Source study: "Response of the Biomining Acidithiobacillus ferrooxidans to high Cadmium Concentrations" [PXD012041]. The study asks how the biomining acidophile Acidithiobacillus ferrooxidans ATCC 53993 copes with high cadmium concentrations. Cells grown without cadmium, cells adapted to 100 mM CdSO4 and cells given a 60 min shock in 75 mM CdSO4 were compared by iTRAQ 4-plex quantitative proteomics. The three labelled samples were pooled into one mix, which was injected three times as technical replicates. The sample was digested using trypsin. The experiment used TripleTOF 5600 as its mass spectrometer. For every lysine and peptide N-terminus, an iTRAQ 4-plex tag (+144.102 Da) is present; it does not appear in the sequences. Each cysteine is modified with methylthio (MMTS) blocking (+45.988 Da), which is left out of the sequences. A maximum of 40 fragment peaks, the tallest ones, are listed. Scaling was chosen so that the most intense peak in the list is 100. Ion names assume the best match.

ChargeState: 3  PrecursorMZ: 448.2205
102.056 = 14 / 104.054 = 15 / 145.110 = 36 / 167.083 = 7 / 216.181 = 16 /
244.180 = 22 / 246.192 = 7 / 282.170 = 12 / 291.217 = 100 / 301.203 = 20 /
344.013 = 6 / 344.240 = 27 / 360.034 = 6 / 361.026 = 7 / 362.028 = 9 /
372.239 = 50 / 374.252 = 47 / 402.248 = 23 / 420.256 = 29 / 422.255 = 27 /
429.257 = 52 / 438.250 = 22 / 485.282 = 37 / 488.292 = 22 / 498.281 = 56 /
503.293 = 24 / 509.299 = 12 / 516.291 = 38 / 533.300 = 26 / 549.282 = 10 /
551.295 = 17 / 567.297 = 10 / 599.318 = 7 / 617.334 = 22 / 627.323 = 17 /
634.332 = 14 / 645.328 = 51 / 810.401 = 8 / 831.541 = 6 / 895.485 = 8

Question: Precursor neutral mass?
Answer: 1341.640 Da, from (m/z − 1.00728) × 3.

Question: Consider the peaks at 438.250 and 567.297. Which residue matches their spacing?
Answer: The peaks are 129.047 apart, matching glutamate (E) with residue mass 129.043.

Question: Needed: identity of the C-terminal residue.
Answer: Lysine (K)

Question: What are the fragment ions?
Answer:
m/z 291.22: y1+
m/z 438.25: y2+
m/z 567.30: y3+
m/z 244.18: b1+
m/z 301.20: b2+
m/z 372.24: b3+
m/z 429.26: b4+
m/z 516.29: b5+
m/z 645.33: b6+
m/z 374.25: y2-CH4SO+
m/z 549.28: y3-H2O+
m/z 498.28: b5-H2O+
m/z 627.32: b6-H2O+
m/z 216.18: a1+
m/z 344.24: a3+
m/z 102.06: imm E
m/z 104.05: imm M
m/z 145.11: intact tag

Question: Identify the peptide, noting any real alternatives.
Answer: VGAGSEMEM[Oxidation]K, probability 90% or VGAGSEM[Oxidation]EMK, probability 5%
Same sequence; the site is what is uncertain.

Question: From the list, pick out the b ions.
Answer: b1, b2, b3, b4, b5 and b6.

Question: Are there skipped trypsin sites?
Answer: It has none.

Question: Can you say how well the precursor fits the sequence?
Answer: The calculated m/z is 448.2243, so the error is -8.6 ppm.